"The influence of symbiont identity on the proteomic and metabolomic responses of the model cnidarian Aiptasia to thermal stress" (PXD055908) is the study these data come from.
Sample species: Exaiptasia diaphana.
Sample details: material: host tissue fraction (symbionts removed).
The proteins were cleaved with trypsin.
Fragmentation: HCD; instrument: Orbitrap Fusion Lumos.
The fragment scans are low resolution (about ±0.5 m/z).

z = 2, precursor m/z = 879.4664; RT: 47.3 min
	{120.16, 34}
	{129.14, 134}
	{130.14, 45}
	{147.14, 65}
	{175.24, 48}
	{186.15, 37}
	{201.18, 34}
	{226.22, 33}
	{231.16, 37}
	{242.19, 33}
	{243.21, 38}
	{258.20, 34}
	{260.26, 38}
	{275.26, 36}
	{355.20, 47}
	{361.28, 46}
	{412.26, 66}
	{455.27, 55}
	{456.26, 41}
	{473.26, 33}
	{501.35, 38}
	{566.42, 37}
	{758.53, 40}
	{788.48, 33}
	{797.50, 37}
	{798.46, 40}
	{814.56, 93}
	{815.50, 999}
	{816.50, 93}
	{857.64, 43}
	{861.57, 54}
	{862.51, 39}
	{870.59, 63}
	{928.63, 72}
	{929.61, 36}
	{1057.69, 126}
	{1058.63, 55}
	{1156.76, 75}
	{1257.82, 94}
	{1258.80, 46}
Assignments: 147.14 -> y1 +K; 275.26 -> y2 +K; 758.53 -> y6; 857.64 -> y7 +V; 928.63 -> y8 +A; 1057.69 -> y9 +E; 1156.76 -> y10 +V; 1257.82 -> y11 +T; 129.14 -> y1-H2O; 258.20 -> y2-NH3; 355.20 -> b3-H2O; 412.26 -> b4-H2O; 231.16 -> a2; 473.26 -> a5; 870.59 -> parent-H2O 2+; 929.61 -> y8 isotope; 1058.63 -> y9 isotope; 1258.80 -> y11 isotope
Peptide: EENGATVEAVQELIKK, near certain, 99%
Mods: none
Calculated mass: 1756.9207 Da
Mass error: -1.4 ppm
Bonds covered: 8 of 15
Order not shown by the fragments: E1-A5, Q11-I14